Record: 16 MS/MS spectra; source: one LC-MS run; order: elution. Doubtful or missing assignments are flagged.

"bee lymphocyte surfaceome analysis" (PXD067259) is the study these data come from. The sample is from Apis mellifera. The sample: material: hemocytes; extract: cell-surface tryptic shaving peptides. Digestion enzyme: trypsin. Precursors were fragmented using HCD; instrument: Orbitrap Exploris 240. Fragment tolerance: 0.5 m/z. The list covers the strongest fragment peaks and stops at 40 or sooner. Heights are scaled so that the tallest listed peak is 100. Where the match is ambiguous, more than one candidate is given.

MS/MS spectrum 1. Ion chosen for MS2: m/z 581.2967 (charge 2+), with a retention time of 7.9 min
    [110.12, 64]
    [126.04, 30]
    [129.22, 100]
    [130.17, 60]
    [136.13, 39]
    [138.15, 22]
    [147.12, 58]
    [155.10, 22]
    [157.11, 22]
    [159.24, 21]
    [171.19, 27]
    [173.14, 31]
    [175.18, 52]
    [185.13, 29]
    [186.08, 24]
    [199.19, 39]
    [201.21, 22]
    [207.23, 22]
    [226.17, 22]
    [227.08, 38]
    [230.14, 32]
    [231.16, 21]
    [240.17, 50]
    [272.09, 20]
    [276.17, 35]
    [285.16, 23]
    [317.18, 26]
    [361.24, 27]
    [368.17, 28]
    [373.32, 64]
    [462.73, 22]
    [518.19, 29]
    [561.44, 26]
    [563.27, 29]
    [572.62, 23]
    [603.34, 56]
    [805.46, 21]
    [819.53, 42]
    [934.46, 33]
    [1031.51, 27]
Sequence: QTLSEAQTQR [0.65]
Assignments: 603.34 y5 | 175.18 y1 | 819.53 y7 | 230.14 b2 | 572.62 precursor-18^2 | 285.16 y2-18 | 157.11 y1-18

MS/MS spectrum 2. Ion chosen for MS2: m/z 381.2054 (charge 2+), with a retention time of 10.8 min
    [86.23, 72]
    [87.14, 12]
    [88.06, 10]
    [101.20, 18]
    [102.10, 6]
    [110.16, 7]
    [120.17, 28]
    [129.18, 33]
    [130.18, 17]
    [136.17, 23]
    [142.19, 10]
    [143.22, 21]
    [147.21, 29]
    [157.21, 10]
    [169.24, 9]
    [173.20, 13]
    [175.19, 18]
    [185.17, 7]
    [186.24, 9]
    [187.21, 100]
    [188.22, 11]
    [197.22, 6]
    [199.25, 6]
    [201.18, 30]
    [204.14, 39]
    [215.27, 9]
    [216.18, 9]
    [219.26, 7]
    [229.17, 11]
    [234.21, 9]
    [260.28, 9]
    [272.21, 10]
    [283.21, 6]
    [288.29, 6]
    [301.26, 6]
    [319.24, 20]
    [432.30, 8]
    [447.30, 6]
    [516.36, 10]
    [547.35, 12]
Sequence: TIDLDGK [0.60]; or TLDIDGK [0.25]
These differ only by I and L, which have the same mass.
Assignments under the best match: 187.21 a2 | 86.23 Imm-L/I | 204.14 y2 | 129.18 y1-18 | 147.21 y1 | 319.24 y3 | 547.35 y5 | 215.27 b2 | 186.24 y2-18 | 432.30 y4 | 197.22 b2-18 | 301.26 y3-18

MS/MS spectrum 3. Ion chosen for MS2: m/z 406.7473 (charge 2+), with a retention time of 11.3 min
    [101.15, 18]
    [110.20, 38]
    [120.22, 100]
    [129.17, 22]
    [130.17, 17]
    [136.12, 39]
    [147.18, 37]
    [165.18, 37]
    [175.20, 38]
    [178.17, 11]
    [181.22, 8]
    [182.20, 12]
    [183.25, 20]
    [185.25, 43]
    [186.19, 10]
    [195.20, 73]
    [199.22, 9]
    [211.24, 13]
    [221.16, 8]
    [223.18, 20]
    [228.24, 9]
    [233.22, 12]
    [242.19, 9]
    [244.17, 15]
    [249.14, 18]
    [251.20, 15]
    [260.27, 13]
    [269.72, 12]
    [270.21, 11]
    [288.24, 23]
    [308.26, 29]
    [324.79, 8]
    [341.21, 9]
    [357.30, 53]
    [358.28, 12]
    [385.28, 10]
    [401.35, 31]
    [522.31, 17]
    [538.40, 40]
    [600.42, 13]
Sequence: VINEPLK [0.60]
Assignments: 195.20 b2-18 | 357.30 y3 | 185.25 a2 | 147.18 y1 | 129.17 y1-18 | 260.27 y2 | 600.42 y5 | 358.28 y3 13C | 242.19 y2-18

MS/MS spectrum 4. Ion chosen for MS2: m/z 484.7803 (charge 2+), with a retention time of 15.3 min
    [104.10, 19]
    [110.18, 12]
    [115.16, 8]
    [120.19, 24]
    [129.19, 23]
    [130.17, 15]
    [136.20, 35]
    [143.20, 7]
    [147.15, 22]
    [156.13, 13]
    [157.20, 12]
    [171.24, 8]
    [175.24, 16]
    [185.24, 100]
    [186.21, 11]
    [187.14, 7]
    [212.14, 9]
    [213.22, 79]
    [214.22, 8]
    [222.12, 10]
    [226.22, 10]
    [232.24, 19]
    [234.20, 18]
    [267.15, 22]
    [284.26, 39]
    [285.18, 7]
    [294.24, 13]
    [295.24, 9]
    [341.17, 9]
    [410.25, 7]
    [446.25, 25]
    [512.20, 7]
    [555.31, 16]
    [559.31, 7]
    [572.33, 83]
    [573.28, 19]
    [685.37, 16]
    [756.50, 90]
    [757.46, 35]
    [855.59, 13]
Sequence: IVALPNEGR [0.98]
Formula: C42H73N13O13
Assignments: 185.24 a2 | 756.50 y7 | 572.33 y5 | 213.22 b2 | 284.26 b3 | 757.46 y7 13C | 573.28 y5 13C | 232.24 y2 | 555.31 y5-17 | 175.24 y1 | 685.37 y6 | 855.59 y8

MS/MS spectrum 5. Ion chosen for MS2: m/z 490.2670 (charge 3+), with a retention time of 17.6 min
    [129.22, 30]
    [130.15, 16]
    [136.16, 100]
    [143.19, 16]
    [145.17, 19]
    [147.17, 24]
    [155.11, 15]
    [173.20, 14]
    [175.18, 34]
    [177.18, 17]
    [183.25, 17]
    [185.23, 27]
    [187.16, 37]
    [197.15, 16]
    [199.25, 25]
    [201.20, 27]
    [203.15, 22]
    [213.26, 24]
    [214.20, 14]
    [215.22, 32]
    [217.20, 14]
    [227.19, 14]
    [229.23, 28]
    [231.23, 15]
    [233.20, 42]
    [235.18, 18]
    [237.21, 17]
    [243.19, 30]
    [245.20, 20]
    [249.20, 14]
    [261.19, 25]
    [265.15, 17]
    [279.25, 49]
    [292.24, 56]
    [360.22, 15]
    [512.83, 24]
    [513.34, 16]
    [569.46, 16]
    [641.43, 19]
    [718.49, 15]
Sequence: none found

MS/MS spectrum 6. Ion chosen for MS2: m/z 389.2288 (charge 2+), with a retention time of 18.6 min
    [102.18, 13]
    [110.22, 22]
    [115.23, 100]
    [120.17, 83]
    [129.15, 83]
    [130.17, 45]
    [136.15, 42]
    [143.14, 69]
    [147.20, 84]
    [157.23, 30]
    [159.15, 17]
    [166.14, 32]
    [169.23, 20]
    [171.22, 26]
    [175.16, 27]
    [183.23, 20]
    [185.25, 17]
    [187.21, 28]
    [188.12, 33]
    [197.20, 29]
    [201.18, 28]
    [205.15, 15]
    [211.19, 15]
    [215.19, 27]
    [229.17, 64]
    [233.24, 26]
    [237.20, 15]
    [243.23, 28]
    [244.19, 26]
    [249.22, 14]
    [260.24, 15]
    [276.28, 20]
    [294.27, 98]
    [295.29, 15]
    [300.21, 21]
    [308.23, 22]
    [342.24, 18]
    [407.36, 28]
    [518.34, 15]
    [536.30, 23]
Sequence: AAVEIFK [0.90]
Formula: C37H60N8O10
Assignments: 115.23 a2 | 294.27 y2 | 147.20 y1 | 129.15 y1-18 | 120.17 Imm-F | 143.14 b2 | 407.36 y3 | 536.30 y4 | 276.28 y2-18 | 518.34 y4-18

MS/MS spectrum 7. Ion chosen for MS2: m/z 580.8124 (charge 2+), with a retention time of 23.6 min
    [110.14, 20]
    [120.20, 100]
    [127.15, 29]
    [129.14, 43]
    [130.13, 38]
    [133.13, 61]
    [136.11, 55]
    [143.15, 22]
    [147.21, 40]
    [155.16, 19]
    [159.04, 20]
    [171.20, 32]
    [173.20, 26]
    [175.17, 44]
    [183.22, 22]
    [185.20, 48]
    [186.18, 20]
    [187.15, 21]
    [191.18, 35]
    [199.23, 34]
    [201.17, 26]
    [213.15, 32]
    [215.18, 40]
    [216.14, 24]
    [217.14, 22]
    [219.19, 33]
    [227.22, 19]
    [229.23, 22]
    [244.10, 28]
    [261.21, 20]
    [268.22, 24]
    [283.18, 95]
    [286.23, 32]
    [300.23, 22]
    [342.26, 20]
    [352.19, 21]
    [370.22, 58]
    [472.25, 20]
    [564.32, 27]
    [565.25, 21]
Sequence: no reliable match

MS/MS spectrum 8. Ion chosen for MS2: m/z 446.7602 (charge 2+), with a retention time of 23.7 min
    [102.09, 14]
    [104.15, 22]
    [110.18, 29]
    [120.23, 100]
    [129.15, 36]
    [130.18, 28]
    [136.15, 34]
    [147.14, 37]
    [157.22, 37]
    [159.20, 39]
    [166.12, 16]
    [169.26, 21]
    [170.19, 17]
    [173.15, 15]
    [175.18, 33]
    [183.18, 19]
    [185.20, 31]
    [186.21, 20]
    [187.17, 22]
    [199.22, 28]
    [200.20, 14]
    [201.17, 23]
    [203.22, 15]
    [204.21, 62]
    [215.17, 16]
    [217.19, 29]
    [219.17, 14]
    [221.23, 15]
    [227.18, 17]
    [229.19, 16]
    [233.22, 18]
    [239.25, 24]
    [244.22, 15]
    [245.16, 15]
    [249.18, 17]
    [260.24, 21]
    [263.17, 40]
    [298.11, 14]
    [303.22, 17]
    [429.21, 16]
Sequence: VSEIGFIK [0.60]
Assignments: 120.23 Imm-F | 159.20 a2 | 147.14 y1 | 129.15 y1-18 | 187.17 b2 | 260.24 y2 | 169.26 b2-18 | 429.21 b4 | 298.11 b3-18

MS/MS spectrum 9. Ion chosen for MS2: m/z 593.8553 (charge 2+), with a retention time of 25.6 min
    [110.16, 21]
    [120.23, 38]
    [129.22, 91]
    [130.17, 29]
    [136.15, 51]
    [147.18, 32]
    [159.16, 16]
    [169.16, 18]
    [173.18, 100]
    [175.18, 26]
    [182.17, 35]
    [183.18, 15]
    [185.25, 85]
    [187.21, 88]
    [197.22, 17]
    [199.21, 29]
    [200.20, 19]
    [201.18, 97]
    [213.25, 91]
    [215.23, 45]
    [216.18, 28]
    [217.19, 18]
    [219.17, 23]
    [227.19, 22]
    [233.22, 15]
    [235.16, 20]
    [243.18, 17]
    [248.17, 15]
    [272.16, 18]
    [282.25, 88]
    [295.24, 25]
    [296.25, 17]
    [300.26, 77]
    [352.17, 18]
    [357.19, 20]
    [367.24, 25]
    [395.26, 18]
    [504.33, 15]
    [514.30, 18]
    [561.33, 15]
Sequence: no peptide assigned

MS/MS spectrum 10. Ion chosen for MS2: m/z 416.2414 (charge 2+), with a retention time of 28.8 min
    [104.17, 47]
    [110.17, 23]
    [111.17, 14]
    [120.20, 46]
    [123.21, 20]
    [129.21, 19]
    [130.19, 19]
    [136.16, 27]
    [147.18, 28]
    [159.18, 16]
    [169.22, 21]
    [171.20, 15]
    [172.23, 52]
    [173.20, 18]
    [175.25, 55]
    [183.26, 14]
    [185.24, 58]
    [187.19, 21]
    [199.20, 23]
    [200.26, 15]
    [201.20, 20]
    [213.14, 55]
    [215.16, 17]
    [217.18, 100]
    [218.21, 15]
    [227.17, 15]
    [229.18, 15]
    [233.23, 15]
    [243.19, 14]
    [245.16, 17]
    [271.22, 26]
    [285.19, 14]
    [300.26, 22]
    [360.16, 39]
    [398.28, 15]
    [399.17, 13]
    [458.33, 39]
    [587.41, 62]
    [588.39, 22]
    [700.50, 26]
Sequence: MLEGLLR [0.70]
Assignments: 217.18 a2 | 587.41 y5 | 175.25 y1 | 458.33 y4 | 700.50 y6 | 271.22 y2-17 | 588.39 y5 13C | 245.16 b2 | 227.17 b2-18

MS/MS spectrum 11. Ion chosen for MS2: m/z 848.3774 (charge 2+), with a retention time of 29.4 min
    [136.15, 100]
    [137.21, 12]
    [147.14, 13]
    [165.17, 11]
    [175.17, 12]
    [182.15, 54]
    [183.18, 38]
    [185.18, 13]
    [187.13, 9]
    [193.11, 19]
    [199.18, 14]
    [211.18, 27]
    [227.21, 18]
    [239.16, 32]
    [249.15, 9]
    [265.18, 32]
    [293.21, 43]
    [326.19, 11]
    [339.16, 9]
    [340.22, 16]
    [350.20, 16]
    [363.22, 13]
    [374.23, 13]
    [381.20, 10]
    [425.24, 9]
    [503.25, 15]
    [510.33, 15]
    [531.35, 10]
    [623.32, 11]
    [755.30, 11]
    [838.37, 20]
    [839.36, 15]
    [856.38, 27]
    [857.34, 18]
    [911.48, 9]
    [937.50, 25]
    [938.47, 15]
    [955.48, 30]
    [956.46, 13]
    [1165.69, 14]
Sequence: none found

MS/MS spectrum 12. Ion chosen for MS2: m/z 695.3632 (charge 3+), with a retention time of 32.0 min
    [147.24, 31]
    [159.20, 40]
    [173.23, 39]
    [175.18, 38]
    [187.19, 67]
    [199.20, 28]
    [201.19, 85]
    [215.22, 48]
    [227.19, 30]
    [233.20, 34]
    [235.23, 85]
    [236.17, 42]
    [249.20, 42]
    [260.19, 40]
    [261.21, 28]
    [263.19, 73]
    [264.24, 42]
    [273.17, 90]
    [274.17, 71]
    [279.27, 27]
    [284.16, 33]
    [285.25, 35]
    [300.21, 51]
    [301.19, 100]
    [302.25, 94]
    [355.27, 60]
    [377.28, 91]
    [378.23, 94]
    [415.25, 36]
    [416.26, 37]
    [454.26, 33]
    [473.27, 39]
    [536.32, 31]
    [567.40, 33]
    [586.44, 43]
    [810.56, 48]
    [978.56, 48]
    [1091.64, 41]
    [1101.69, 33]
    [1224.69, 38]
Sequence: LTGGISTMVGNNEGSVIVHAK [0.90]
Formula: C88H150N26O30S
Assignments: 187.19 a2 | 355.27 y3 | 810.56 y8 | 215.22 b2 | 1224.69 y12 | 454.26 y4 | 567.40 y5 | 147.24 y1

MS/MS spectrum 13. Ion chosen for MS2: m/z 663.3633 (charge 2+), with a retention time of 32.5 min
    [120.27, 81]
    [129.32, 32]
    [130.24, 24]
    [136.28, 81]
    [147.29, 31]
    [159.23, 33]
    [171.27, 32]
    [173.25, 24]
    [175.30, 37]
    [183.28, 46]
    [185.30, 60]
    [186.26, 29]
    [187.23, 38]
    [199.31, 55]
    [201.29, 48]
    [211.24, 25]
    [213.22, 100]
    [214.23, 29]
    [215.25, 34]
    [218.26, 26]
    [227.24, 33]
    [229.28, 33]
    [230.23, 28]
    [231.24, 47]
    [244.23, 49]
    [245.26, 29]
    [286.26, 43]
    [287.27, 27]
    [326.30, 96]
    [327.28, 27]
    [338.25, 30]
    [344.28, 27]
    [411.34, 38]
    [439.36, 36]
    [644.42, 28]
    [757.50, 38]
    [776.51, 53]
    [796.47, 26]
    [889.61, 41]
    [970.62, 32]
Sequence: no confident match

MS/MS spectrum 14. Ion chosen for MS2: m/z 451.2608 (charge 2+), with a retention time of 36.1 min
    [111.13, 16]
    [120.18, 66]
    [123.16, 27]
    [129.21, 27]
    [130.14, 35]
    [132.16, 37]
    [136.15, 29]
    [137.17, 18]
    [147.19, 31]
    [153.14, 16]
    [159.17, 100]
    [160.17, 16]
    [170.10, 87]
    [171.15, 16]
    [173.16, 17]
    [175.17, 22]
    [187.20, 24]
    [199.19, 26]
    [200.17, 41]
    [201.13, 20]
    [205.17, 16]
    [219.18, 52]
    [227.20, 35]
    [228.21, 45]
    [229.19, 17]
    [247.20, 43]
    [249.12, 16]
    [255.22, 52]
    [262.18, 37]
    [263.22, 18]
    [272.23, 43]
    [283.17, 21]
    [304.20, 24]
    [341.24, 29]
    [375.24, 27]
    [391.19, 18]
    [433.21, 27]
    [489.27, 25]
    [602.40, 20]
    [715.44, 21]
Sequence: WLINLDK [0.98]
Formula: C43H68N10O11
Assignments: 272.23 a2 | 262.18 y2 | 147.19 y1 | 129.21 y1-18 | 375.24 y3 | 489.27 y4 | 715.44 y6 | 602.40 y5

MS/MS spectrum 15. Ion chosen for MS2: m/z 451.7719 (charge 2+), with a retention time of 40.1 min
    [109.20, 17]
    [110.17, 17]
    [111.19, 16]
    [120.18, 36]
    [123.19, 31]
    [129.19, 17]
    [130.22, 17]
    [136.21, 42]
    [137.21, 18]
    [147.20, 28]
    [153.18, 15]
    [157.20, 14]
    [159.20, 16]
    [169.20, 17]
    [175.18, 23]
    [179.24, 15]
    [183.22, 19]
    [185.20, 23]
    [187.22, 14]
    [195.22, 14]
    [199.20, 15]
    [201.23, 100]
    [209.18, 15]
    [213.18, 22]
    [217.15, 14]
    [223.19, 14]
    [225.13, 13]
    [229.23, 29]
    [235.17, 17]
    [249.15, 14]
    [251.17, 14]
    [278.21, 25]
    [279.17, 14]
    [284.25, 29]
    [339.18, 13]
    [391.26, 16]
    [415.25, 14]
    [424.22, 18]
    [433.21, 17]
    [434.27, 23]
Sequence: DLLVAIMK [0.45]
Assignments: 201.23 a2 | 229.23 b2 | 147.20 y1 | 278.21 y2 | 129.19 y1-18 | 391.26 y3

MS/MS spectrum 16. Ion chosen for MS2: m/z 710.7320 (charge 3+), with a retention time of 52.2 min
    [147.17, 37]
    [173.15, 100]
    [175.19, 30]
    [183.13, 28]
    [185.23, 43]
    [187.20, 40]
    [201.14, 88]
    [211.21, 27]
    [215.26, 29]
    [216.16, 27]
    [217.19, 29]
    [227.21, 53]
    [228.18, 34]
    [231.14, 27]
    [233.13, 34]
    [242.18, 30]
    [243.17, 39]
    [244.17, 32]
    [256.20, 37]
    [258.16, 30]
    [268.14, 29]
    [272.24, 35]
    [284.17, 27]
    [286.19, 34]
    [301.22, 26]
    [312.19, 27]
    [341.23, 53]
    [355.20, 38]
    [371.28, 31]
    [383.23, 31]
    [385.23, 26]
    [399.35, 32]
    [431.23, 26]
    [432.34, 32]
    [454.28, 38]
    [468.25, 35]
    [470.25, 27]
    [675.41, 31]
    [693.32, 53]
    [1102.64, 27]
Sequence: SLATLIVQLLQFQEDNLGK [0.80]
Assignments: 173.15 a2 | 201.14 b2 | 147.17 y1 | 272.24 b3 | 675.41 y6 | 183.13 b2-18 | 470.25 b9^2 | 431.23 y4